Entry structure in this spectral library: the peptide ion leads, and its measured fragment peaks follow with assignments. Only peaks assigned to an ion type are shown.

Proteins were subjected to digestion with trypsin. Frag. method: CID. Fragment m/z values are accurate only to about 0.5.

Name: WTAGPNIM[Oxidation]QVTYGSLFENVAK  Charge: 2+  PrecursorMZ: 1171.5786
(560.43 8) (y5)
(610.46 6) (b6-NH3)
(707.47 13) (y6)
(722.48 10) (b7-H2O)
(740.48 8) (b7)
(820.49 13) (y7)
(821.66 6) (y7 isotope)
(887.56 11) (b8)
(907.60 14) (y8)
(908.48 6) (y8 isotope)
(964.41 100) (y9 or y17++)
(992.77 56) (y18++)
(1028.25 58) (y19++)
(1096.51 7) (b10-H2O)
(1097.61 14) (b10-NH3)
(1127.65 28) (y10)
(1128.70 23) (y10 isotope)
(1211.79 8) (y11-NH3)
(1228.69 81) (y11)
(1229.76 48) (y11 isotope)
(1327.71 18) (y12)
(1328.74 16) (y12 isotope)
(1360.79 10) (b12-H2O)
(1455.84 23) (y13)
(1456.93 21) (y13 isotope)
(1602.86 31) (y14)
(1603.88 28) (y14 isotope)
Chance of being right: 0.99

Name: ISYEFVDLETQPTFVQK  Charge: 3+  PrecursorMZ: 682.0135
(493.28 9) (b4)
(521.25 4) (y4)
(587.19 18) (y10-H2O++ or y10-NH3++)
(640.34 5) (b5)
(653.53 36) (y11++)
(701.40 10) (y6-H2O)
(719.44 100) (y6)
(720.43 39) (y6 isotope)
(739.47 47) (b6)
(740.48 18) (b6 isotope)
(776.59 5) (y13++)
(847.54 12) (y7)
(854.29 9) (b7)
(913.70 38) (y15-H2O++)
(948.52 8) (y8)
(957.27 16) (y16-H2O++)
(967.40 8) (b8)
(1096.57 11) (b9)
(1097.63 7) (b9 isotope)
Chance of being right: 0.99

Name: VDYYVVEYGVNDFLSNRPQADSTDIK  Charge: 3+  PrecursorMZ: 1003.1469
(541.30 5) (b4)
(542.35 2) (b4 isotope)
(612.41 2) (a5)
(640.31 12) (b5)
(666.57 9) (y12++)
(723.06 4) (y13++)
(739.44 5) (b6)
(796.71 6) (y14++)
(854.17 8) (y15++)
(868.49 9) (b7)
(869.54 3) (b7 isotope)
(911.19 27) (y16++)
(960.76 21) (y17++)
(974.45 5) (y9)
(989.26 94) (y18++)
(1031.54 6) (b8)
(1032.71 2) (b8 isotope)
(1070.80 69) (y19++)
(1088.56 4) (b9)
(1089.55 2) (b9 isotope)
(1135.32 67) (y20++)
(1184.88 100) (y21++)
(1187.69 5) (b10)
(1188.78 2) (b10 isotope)
(1223.31 2) (b21++)
(1234.45 35) (y22++)
(1315.93 14) (y23++)
(1374.97 4) (b24++)
(1431.52 7) (b25++)
(1676.89 4) (b14)
(1677.92 3) (b14 isotope)
Chance of being right: 0.99

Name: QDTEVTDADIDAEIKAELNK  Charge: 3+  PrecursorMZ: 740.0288
(328.11 2) (b3-NH3)
(456.10 3) (b4-H2O)
(457.16 8) (b4-NH3)
(508.40 7) (y9++)
(555.17 4) (b5-H2O)
(574.38 5) (y5)
(622.56 9) (y11++)
(657.36 4) (b6-NH3)
(659.13 2) (y18+++)
(680.03 9) (y12++)
(715.56 14) (y13++)
(771.35 3) (b7-H2O)
(773.06 22) (y14++)
(823.65 100) (y15++)
(873.18 40) (y16++)
(914.09 5) (b17-H2O++)
(937.75 11) (y17++)
(944.54 2) (y8)
(957.30 5) (b9-H2O)
(988.25 29) (y18++)
(1015.42 2) (y9)
(1027.65 4) (b19-H2O++)
(1045.40 3) (y19++)
(1130.66 2) (y10)
(1185.56 4) (b11-H2O)
(1186.45 2) (b11-H2O isotope)
Chance of being right: 0.99